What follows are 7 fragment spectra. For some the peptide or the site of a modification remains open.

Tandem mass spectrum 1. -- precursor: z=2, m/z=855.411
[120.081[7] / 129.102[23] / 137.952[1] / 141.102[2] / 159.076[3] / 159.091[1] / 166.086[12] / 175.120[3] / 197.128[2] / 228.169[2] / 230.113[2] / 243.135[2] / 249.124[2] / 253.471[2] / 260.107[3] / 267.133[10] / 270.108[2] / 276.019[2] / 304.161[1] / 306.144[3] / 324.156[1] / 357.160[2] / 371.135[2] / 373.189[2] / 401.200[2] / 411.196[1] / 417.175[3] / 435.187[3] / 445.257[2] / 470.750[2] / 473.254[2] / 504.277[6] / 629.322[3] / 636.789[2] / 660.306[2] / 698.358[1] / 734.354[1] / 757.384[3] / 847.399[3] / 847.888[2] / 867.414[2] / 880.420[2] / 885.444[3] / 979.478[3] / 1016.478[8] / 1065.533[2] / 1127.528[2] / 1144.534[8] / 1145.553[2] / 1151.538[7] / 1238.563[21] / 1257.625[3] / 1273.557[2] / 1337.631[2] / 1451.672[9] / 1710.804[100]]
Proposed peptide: VKENSAQQMQIEGTF (0.99)
Modified residues: none
Elemental formula: C72H116N20O26S
Protein's organism: Nematostella vectensis
Annotated peaks:
[120.081[7] Imm-F / 129.102[23] n/a / 137.952[1] n/a / 141.102[2] n/a / 159.076[3] n/a / 159.091[1] n/a / 166.086[12] y1 / 175.120[3] n/a / 197.128[2] n/a / 228.169[2] b2 / 230.113[2] n/a / 243.135[2] n/a / 249.124[2] y2-H2O / 253.471[2] n/a / 260.107[3] n/a / 267.133[10] y2 / 270.108[2] n/a / 276.019[2] n/a / 304.161[1] n/a / 306.144[3] y3-H2O / 324.156[1] y3 / 357.160[2] n/a / 371.135[2] n/a / 373.189[2] internal-MQI / 401.200[2] internal-IEGT / 411.196[1] n/a / 417.175[3] n/a / 435.187[3] y4-H2O / 445.257[2] n/a / 470.750[2] n/a / 473.254[2] n/a / 504.277[6] n/a / 629.322[3] b6 / 636.789[2] n/a / 660.306[2] n/a / 698.358[1] n/a / 734.354[1] n/a / 757.384[3] b7 / 847.399[3] n/a / 847.888[2] n/a / 867.414[2] n/a / 880.420[2] n/a / 885.444[3] b8 / 979.478[3] n/a / 1016.478[8] b9 / 1065.533[2] n/a / 1127.528[2] b10-NH3 / 1144.534[8] b10 / 1145.553[2] n/a / 1151.538[7] n/a / 1238.563[21] n/a / 1257.625[3] b11 / 1273.557[2] n/a / 1337.631[2] n/a / 1451.672[9] n/a / 1710.804[100] n/a]

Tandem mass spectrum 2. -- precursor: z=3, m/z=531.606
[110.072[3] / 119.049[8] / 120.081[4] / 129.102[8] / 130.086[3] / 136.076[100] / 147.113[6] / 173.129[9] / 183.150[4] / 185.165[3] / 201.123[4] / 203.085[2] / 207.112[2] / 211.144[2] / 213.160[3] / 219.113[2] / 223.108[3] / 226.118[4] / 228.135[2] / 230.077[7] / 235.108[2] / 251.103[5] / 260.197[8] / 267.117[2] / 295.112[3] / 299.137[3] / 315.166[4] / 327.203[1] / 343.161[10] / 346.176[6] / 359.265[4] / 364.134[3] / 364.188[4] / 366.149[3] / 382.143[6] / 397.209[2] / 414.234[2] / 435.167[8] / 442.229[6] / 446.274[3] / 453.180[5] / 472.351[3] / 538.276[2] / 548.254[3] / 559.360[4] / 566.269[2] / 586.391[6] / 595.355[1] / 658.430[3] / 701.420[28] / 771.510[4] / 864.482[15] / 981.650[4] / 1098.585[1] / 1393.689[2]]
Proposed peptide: LSYMAYYN[+0.9840]NLVLK (0.95)
Modified residues: deamidation on N8
Elemental formula: C75H113N15O21S
Protein's organism: Nematostella vectensis
Annotated peaks:
[110.072[3] n/a / 119.049[8] n/a / 120.081[4] n/a / 129.102[8] y1-H2O / 130.086[3] y1-NH3 / 136.076[100] Imm-Y / 147.113[6] y1 / 173.129[9] a2 / 183.150[4] n/a / 185.165[3] internal-LV-CO / 201.123[4] b2 / 203.085[2] internal-MA / 207.112[2] internal-AY-CO / 211.144[2] n/a / 213.160[3] internal-LV / 219.113[2] n/a / 223.108[3] internal-SY-CO / 226.118[4] n/a / 228.135[2] internal-NL / 230.077[7] internal-N[+0.9840]N / 235.108[2] internal-AY / 251.103[5] internal-SY / 260.197[8] y2 / 267.117[2] internal-YM-CO / 295.112[3] internal-YM / 299.137[3] n/a / 315.166[4] n/a / 327.203[1] internal-NLV / 343.161[10] internal-N[+0.9840]NL / 346.176[6] b3-H2O / 359.265[4] y3 / 364.134[3] internal-SYM-H2O / 364.188[4] b3 / 366.149[3] internal-YMA / 382.143[6] internal-SYM / 397.209[2] n/a / 414.234[2] n/a / 435.167[8] n/a / 442.229[6] internal-N[+0.9840]NLV / 446.274[3] n/a / 453.180[5] internal-SYMA / 472.351[3] y4 / 538.276[2] n/a / 548.254[3] b5-H2O / 559.360[4] n/a / 566.269[2] b5 / 586.391[6] y5 / 595.355[1] n/a / 658.430[3] n/a / 701.420[28] y6 / 771.510[4] n/a / 864.482[15] y7 / 981.650[4] n/a / 1098.585[1] y9 / 1393.689[2] n/a]

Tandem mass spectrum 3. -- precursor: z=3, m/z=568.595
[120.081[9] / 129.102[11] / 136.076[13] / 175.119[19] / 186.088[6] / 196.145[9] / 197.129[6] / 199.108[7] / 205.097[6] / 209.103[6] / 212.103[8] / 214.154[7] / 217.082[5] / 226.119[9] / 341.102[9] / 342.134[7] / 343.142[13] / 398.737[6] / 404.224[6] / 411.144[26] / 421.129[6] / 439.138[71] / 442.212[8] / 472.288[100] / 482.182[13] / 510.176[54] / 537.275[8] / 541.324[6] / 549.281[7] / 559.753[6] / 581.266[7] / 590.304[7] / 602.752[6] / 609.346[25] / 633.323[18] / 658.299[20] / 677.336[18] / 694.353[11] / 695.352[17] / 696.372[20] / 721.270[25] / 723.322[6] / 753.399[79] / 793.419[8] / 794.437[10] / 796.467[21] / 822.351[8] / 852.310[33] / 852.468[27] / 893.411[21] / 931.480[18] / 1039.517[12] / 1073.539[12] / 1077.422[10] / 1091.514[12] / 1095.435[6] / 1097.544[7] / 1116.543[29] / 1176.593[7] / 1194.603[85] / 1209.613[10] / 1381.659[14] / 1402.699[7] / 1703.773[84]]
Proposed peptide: C[+39.9949]GTHAPGGMVGSHPSLR (0.70)
Annotated peaks:
[120.081[9] n/a / 129.102[11] n/a / 136.076[13] n/a / 175.119[19] y1 / 186.088[6] n/a / 196.145[9] n/a / 197.129[6] n/a / 199.108[7] n/a / 205.097[6] n/a / 209.103[6] internal-HA / 212.103[8] internal-PGG / 214.154[7] n/a / 217.082[5] n/a / 226.119[9] internal-APG / 341.102[9] n/a / 342.134[7] n/a / 343.142[13] internal-PGGM / 398.737[6] n/a / 404.224[6] n/a / 411.144[26] a4 / 421.129[6] b4-H2O / 439.138[71] b4 / 442.212[8] internal-PGGMV / 472.288[100] y4 / 482.182[13] a5 / 510.176[54] b5 / 537.275[8] n/a / 541.324[6] n/a / 549.281[7] y11++ / 559.753[6] n/a / 581.266[7] n/a / 590.304[7] n/a / 602.752[6] n/a / 609.346[25] y5 / 633.323[18] y13++ / 658.299[20] n/a / 677.336[18] n/a / 694.353[11] n/a / 695.352[17] n/a / 696.372[20] y6 / 721.270[25] b8 / 723.322[6] n/a / 753.399[79] y7 / 793.419[8] n/a / 794.437[10] n/a / 796.467[21] n/a / 822.351[8] n/a / 852.310[33] b9 / 852.468[27] y8 / 893.411[21] n/a / 931.480[18] n/a / 1039.517[12] n/a / 1073.539[12] n/a / 1077.422[10] b12-H2O / 1091.514[12] n/a / 1095.435[6] b12 / 1097.544[7] y11 / 1116.543[29] n/a / 1176.593[7] y12-H2O / 1194.603[85] y12 / 1209.613[10] n/a / 1381.659[14] n/a / 1402.699[7] y14 / 1703.773[84] precursor]

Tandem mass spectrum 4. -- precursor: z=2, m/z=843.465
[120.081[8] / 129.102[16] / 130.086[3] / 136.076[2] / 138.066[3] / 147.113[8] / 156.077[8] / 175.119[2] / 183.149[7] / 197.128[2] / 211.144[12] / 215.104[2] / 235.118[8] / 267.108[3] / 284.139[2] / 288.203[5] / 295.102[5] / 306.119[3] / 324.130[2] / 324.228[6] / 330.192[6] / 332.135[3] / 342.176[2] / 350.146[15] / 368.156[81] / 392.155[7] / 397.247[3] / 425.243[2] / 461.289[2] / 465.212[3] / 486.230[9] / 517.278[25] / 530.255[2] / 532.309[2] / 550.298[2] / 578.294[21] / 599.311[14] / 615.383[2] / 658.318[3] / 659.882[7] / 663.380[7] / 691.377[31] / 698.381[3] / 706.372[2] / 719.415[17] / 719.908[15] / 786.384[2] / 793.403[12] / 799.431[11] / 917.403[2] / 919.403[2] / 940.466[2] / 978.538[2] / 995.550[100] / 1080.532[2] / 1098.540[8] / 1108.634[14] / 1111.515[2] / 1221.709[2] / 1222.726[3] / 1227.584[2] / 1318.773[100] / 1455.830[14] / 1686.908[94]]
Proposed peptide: TEHPLLPVTVIN[-17.0265]GGQK (0.65); TEHPLLPVTVINGGQ[-17.0265]K (0.10)
These differ only in where the modification sits.
Annotated peaks (best match):
[120.081[8] n/a / 129.102[16] y1-H2O / 130.086[3] y1-NH3 / 136.076[2] n/a / 138.066[3] n/a / 147.113[8] y1 / 156.077[8] n/a / 175.119[2] n/a / 183.149[7] internal-PL-CO / 197.128[2] internal-PV / 211.144[12] internal-PL / 215.104[2] n/a / 235.118[8] internal-HP / 267.108[3] internal-EH / 284.139[2] n/a / 288.203[5] n/a / 295.102[5] n/a / 306.119[3] n/a / 324.130[2] n/a / 324.228[6] internal-PLL / 330.192[6] n/a / 332.135[3] n/a / 342.176[2] n/a / 350.146[15] b3-H2O / 368.156[81] b3 / 392.155[7] n/a / 397.247[3] internal-PVTV / 425.243[2] n/a / 461.289[2] internal-HPLL / 465.212[3] b4 / 486.230[9] y5 / 517.278[25] n/a / 530.255[2] n/a / 532.309[2] n/a / 550.298[2] a5 / 578.294[21] b5 / 599.311[14] y6 / 615.383[2] n/a / 658.318[3] n/a / 659.882[7] n/a / 663.380[7] a6 / 691.377[31] b6 / 698.381[3] y7 / 706.372[2] n/a / 719.415[17] y14-H2O++ / 719.908[15] y14-NH3++ / 786.384[2] n/a / 793.403[12] n/a / 799.431[11] y8 / 917.403[2] n/a / 919.403[2] n/a / 940.466[2] n/a / 978.538[2] n/a / 995.550[100] y10 / 1080.532[2] n/a / 1098.540[8] n/a / 1108.634[14] y11 / 1111.515[2] n/a / 1221.709[2] y12 / 1222.726[3] n/a / 1227.584[2] n/a / 1318.773[100] y13 / 1455.830[14] y14 / 1686.908[94] n/a]

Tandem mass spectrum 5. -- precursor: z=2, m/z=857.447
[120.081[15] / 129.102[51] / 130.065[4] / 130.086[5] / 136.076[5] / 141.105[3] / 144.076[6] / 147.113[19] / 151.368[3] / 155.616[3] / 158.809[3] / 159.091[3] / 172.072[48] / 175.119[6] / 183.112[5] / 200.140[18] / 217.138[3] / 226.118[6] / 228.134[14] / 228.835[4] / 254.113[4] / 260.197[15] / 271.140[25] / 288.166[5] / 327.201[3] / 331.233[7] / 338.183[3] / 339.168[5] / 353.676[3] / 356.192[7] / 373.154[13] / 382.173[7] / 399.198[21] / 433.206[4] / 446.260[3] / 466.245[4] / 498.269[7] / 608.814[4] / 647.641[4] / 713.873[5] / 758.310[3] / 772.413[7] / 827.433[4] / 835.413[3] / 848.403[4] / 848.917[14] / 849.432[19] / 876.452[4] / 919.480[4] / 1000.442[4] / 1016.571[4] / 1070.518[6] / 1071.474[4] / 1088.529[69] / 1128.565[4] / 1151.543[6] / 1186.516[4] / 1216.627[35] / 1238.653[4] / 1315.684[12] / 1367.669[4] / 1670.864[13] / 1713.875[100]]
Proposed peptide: [+43.0058]-QVQVKPDMGLEDALK (0.90)
Modified residues: carbamylation on the N-terminus
Elemental formula: C73H124N20O25S
Protein's organism: Nematostella vectensis
Annotated peaks:
[120.081[15] n/a / 129.102[51] y1-H2O / 130.065[4] n/a / 130.086[5] y1-NH3 / 136.076[5] n/a / 141.105[3] n/a / 144.076[6] a1 / 147.113[19] y1 / 151.368[3] n/a / 155.616[3] n/a / 158.809[3] n/a / 159.091[3] n/a / 172.072[48] b1 / 175.119[6] n/a / 183.112[5] n/a / 200.140[18] internal-VQ-CO / 217.138[3] n/a / 226.118[6] n/a / 228.134[14] internal-VQ / 228.835[4] n/a / 254.113[4] b2-NH3 / 260.197[15] y2 / 271.140[25] b2 / 288.166[5] n/a / 327.201[3] internal-VQV / 331.233[7] y3 / 338.183[3] n/a / 339.168[5] n/a / 353.676[3] n/a / 356.192[7] n/a / 373.154[13] n/a / 382.173[7] b3-NH3 / 399.198[21] b3 / 433.206[4] n/a / 446.260[3] y4 / 466.245[4] n/a / 498.269[7] b4 / 608.814[4] y11++ / 647.641[4] n/a / 713.873[5] y13-NH3++ / 758.310[3] n/a / 772.413[7] n/a / 827.433[4] n/a / 835.413[3] n/a / 848.403[4] n/a / 848.917[14] n/a / 849.432[19] n/a / 876.452[4] y8 / 919.480[4] n/a / 1000.442[4] n/a / 1016.571[4] n/a / 1070.518[6] y10-H2O / 1071.474[4] n/a / 1088.529[69] y10 / 1128.565[4] n/a / 1151.543[6] n/a / 1186.516[4] n/a / 1216.627[35] y11 / 1238.653[4] n/a / 1315.684[12] y12 / 1367.669[4] n/a / 1670.864[13] n/a / 1713.875[100] precursor]

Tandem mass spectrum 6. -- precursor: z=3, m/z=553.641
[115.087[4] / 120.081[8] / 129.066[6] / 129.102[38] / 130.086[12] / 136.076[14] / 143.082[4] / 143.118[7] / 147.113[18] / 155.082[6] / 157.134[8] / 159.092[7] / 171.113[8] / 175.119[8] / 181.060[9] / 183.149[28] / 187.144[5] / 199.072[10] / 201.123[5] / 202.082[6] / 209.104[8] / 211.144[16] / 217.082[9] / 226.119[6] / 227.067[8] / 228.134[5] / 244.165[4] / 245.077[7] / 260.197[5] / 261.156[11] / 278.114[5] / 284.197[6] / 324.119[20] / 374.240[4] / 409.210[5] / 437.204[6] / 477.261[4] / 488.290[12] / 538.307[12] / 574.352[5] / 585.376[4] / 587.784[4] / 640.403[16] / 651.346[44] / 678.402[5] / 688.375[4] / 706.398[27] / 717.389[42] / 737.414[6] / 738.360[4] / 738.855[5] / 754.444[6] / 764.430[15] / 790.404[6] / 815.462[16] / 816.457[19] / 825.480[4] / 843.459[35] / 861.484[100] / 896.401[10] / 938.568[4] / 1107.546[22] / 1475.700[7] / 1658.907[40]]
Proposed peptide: [+43.0058]-RAPIGPAHVSELVNR (0.35)
Annotated peaks:
[115.087[4] n/a / 120.081[8] n/a / 129.066[6] n/a / 129.102[38] n/a / 130.086[12] n/a / 136.076[14] n/a / 143.082[4] n/a / 143.118[7] n/a / 147.113[18] n/a / 155.082[6] n/a / 157.134[8] n/a / 159.092[7] n/a / 171.113[8] n/a / 175.119[8] y1 / 181.060[9] n/a / 183.149[28] n/a / 187.144[5] n/a / 199.072[10] n/a / 201.123[5] n/a / 202.082[6] n/a / 209.104[8] n/a / 211.144[16] n/a / 217.082[9] n/a / 226.119[6] n/a / 227.067[8] n/a / 228.134[5] n/a / 244.165[4] n/a / 245.077[7] n/a / 260.197[5] n/a / 261.156[11] n/a / 278.114[5] n/a / 284.197[6] n/a / 324.119[20] n/a / 374.240[4] n/a / 409.210[5] n/a / 437.204[6] n/a / 477.261[4] y8++ / 488.290[12] n/a / 538.307[12] b5 / 574.352[5] n/a / 585.376[4] n/a / 587.784[4] n/a / 640.403[16] n/a / 651.346[44] n/a / 678.402[5] a7 / 688.375[4] n/a / 706.398[27] b7 / 717.389[42] y6 / 737.414[6] n/a / 738.360[4] n/a / 738.855[5] n/a / 754.444[6] n/a / 764.430[15] n/a / 790.404[6] n/a / 815.462[16] a8 / 816.457[19] y7 / 825.480[4] n/a / 843.459[35] b8 / 861.484[100] n/a / 896.401[10] n/a / 938.568[4] n/a / 1107.546[22] n/a / 1475.700[7] n/a / 1658.907[40] precursor]

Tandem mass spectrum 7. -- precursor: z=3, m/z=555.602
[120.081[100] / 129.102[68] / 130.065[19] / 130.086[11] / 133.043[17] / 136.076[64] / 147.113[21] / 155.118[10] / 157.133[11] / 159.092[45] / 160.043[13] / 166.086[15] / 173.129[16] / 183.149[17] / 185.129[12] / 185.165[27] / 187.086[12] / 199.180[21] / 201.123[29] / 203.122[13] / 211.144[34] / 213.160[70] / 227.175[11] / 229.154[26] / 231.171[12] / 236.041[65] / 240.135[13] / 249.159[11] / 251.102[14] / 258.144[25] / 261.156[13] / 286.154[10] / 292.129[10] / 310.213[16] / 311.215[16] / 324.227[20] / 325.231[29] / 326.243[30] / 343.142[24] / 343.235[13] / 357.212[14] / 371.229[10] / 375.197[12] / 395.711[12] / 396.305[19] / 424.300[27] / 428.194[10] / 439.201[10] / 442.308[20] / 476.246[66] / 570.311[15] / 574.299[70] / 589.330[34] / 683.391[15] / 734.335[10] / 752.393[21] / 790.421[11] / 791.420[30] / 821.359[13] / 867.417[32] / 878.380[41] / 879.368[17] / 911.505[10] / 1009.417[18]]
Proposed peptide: LSGIVWMGSC[+57.0215]PSGWK (0.99)
Modified residues: carbamidomethylation on C10
Elemental formula: C75H113N19O20S2
Annotated peaks:
[120.081[100] n/a / 129.102[68] y1-H2O / 130.065[19] n/a / 130.086[11] y1-NH3 / 133.043[17] Imm-C(cam) / 136.076[64] n/a / 147.113[21] y1 / 155.118[10] n/a / 157.133[11] n/a / 159.092[45] Imm-W / 160.043[13] n/a / 166.086[15] n/a / 173.129[16] a2 / 183.149[17] n/a / 185.129[12] n/a / 185.165[27] n/a / 187.086[12] n/a / 199.180[21] n/a / 201.123[29] b2 / 203.122[13] n/a / 211.144[34] n/a / 213.160[70] n/a / 227.175[11] n/a / 229.154[26] n/a / 231.171[12] n/a / 236.041[65] n/a / 240.135[13] b3-H2O / 249.159[11] n/a / 251.102[14] n/a / 258.144[25] b3 / 261.156[13] n/a / 286.154[10] n/a / 292.129[10] n/a / 310.213[16] n/a / 311.215[16] n/a / 324.227[20] n/a / 325.231[29] n/a / 326.243[30] n/a / 343.142[24] n/a / 343.235[13] a4 / 357.212[14] internal-SGIV / 371.229[10] b4 / 375.197[12] n/a / 395.711[12] n/a / 396.305[19] n/a / 424.300[27] n/a / 428.194[10] internal-PSGW / 439.201[10] n/a / 442.308[20] n/a / 476.246[66] n/a / 570.311[15] n/a / 574.299[70] y5 / 589.330[34] n/a / 683.391[15] n/a / 734.335[10] y6 / 752.393[21] n/a / 790.421[11] n/a / 791.420[30] n/a / 821.359[13] y7 / 867.417[32] n/a / 878.380[41] y8 / 879.368[17] n/a / 911.505[10] n/a / 1009.417[18] y9]

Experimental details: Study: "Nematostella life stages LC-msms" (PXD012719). Source species: Nematostella vectensis. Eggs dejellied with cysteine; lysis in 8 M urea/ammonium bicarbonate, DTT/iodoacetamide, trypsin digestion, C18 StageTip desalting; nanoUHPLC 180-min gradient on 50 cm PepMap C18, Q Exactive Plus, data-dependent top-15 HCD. enzyme=trypsin. Where isotope peaks gave a fragment's charge, it was converted to its singly charged m/z.